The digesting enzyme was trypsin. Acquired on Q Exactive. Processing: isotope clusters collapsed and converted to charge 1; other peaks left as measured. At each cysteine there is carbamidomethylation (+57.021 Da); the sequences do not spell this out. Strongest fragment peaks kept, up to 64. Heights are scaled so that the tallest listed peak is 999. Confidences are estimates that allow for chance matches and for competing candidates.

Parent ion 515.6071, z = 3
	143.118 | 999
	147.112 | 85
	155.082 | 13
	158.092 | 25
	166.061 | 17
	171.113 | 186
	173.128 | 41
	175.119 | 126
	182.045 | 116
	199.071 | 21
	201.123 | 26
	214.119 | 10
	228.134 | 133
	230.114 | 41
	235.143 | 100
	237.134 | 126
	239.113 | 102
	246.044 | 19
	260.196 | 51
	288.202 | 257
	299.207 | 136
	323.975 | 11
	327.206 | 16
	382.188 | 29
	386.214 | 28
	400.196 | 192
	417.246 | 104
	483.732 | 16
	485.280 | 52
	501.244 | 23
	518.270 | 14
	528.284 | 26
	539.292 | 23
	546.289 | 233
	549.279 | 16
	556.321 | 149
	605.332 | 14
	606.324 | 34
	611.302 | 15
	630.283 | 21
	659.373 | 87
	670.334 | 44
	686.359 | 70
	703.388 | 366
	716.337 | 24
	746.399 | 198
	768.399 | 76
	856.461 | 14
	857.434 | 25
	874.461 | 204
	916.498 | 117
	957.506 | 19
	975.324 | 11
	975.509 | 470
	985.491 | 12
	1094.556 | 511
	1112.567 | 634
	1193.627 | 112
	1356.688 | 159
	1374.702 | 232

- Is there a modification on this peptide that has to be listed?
  No, nothing to report.

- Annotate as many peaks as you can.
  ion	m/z
a2	143.118
y9	1112.567
y9-H2O	1094.556
y8	975.509
y2	288.202
y4	546.289
y11	1374.702
y7	874.461
y6	746.399
int(YVH)	400.196
b2	171.113
y11-H2O	1356.688
int(VH)	237.134
y1	175.119
y10-H2O	1193.627
y3	417.246
int(HT)	239.113
y5	659.373
int(SL-CO)	173.128
int(TQ)	230.114
y10^2+	606.324
y4-H2O	528.284
int(SL)	201.123
y1-NH3	158.092
y7-NH3	857.434
int(YVHT)	501.244
y8-H2O	957.506
y7-H2O	856.461

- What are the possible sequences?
  1. GLYVHTQSLEELR | secure, 99%

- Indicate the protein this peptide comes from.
  Piwi domain-containing protein (csr-1, H2KZD5), residues 343 to 355.